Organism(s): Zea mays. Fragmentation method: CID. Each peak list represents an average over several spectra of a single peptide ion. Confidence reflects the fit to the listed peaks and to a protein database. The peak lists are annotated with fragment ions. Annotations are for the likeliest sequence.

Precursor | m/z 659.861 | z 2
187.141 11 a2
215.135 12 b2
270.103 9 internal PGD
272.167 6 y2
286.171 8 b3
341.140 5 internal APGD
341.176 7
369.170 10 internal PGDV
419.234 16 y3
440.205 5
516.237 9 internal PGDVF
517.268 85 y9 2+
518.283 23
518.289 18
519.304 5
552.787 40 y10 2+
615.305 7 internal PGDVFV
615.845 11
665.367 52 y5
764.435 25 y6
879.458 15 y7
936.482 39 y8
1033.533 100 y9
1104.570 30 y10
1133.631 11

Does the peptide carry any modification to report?
No modification to report.

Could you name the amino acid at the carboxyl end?
Arginine, R.

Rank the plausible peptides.
TLAPGDVFVFPR
Reliability: secure
Also possible: none in contention

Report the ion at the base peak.
That's y9 at m/z 1033.533, in other words the last 9 residues (PGDVFVFPR), charge 1+.

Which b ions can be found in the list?
b2 and b3.

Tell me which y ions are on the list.
y2, y3, y5, y6, y7, y8, y9 and y10.

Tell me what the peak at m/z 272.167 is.
The identity of the m/z 272.167 peak is y2: the last 2 residues (PR), charge 1+.